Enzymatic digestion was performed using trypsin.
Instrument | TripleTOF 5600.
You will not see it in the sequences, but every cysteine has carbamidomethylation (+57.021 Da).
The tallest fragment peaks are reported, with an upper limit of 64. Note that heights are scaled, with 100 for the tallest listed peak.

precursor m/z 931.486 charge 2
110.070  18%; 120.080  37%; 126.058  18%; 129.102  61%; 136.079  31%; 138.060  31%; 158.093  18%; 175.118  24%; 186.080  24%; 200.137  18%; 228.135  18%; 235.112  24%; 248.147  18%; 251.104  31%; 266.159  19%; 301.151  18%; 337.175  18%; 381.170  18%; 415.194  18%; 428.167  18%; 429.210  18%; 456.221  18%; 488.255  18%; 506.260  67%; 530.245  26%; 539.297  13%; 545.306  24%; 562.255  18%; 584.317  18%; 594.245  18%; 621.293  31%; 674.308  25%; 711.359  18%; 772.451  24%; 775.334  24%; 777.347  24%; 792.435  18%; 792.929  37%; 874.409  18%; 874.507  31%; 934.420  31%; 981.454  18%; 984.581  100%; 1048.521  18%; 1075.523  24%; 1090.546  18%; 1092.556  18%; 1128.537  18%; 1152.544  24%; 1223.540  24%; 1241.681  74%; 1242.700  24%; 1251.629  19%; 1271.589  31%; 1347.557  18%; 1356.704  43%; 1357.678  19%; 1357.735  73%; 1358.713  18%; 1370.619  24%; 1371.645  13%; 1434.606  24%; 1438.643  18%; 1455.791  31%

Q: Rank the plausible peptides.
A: DYKVDQEIVNIIQER (99%)

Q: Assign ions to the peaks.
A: 984.581: y(8), 1241.681: y(10), 506.260: b(4), 1356.704: y(11), 251.104: a(2), 621.293: b(5), 1455.791: y(12), 175.118: y(1), 545.306: y(4), 488.255: b(4)-H2O, 158.093: y(1)-NH3, 415.194: y(3)-NH3, 792.435: y(13)^2+, 1090.546: b(9)

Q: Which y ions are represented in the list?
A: y1, y4, y8, y10, y11, y12 and y13.

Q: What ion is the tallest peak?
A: Ion: y(8). m/z: 984.581. Corresponds to the last 8 residues (IVNIIQER), charge 1+.

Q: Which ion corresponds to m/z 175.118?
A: The peak at m/z 175.118 is the ion y(1), which here means the last residue (R), charge 1+.